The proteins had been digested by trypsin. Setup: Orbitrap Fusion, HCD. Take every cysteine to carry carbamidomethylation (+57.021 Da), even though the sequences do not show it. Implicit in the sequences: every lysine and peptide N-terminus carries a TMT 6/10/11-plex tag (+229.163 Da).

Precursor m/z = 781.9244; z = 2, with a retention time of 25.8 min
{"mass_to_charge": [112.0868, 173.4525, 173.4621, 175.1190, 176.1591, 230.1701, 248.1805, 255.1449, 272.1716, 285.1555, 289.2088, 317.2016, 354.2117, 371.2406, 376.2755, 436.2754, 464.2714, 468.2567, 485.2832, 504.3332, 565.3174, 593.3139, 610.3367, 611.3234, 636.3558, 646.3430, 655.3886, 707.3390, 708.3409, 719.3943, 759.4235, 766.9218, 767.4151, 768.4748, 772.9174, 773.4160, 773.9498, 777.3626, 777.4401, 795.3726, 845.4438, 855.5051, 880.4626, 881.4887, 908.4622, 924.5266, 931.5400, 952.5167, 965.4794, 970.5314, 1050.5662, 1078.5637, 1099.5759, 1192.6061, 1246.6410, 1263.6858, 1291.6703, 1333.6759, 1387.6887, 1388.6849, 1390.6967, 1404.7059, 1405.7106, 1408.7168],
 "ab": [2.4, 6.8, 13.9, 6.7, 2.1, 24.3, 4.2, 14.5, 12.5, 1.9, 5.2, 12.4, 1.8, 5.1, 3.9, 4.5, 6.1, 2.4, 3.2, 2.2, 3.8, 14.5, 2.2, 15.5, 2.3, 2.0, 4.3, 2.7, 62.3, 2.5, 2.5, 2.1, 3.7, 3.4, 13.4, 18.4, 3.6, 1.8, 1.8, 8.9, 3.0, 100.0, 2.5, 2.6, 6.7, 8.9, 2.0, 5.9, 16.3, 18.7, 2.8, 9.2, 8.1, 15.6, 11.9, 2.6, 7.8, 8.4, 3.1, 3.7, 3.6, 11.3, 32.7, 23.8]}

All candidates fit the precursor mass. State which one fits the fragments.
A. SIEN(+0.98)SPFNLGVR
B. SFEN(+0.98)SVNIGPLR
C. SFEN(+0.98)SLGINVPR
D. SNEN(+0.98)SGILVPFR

It's C: SFEN(+0.98)SLGINVPR. Matched b and y ions: 3 for A, 11 for B, 20 for C and 3 for D.

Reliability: confident
Annotated peaks: 112.0868 is R-NH3 immonium, 175.1190 is y1, 230.1701 is whole tag, 255.1449 is y2-NH3, 272.1716 is y2, 285.1555 is internal GIN, 289.2088 is a1, 317.2016 is b1, 354.2117 is y3-NH3, 371.2406 is y3, 436.2754 is a2, 464.2714 is b2, 468.2567 is y4-NH3, 485.2832 is y4, 565.3174 is a3, 593.3139 is b3, 655.3886 is y6, 708.3409 is b4, 768.4748 is y7, 772.9174 is precursor-H2O 2+, 773.4160 is precursor-NH3 2+, 777.3626 is b5-H2O, 795.3726 is b5, 855.5051 is y8, 880.4626 is a6, 908.4622 is b6, 952.5167 is y9-H2O, 965.4794 is b7, 970.5314 is y9, 1050.5662 is a8, 1078.5637 is b8, 1099.5759 is y10, 1192.6061 is b9, 1246.6410 is y11, 1263.6858 is a10, 1291.6703 is b10